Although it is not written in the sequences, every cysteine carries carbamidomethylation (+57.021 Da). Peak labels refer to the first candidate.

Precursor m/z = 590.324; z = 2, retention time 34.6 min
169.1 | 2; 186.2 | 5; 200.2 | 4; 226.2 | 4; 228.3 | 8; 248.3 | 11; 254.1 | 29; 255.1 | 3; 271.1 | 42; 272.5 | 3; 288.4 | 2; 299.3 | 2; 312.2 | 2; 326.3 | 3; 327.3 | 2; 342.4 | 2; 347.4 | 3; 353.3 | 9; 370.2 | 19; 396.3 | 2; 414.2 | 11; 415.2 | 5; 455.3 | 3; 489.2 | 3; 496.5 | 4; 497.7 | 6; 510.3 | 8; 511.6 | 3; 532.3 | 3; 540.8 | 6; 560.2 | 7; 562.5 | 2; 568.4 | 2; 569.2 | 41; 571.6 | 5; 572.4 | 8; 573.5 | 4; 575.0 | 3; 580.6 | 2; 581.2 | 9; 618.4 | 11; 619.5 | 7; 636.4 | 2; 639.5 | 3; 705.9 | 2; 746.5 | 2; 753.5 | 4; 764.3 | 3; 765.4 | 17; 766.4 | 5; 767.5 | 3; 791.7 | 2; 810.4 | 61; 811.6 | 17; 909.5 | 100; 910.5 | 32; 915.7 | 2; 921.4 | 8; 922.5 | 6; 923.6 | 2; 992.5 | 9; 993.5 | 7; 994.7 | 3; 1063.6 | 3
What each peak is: {"y2 +TK": 248.3, "y4 +YV": 510.3, "y5 +E": 639.5, "y6 +N": 753.5, "y7 +G": 810.4, "y8 +V": 909.5, "y8++": 455.3, "y9++ +K[Carbamyl]": 540.8, "b2 +VK[Carbamyl]": 271.1, "b3 +V": 370.2, "y9-NH3": 1063.6, "b2-NH3": 254.1, "b3-NH3": 353.3, "a3": 342.4, "parent-H2O++": 581.2, "y7 13C": 811.6, "y8 13C": 910.5}
Proposed sequence: VK[Carbamyl]VGNEYVTK
Estimated confidence: good
Formula: C52H86N14O17; Share of listed intensity explained: 59%; Precursor neutral mass: 1178.633 Da

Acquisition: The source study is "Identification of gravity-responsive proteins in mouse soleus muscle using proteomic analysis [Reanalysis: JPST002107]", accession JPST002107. This sample is of Mus musculus origin. Proteolysis: trypsin. Data were collected with CID fragmentation on LTQ Orbitrap Elite. Fragment m/z values are accurate only to about 0.5.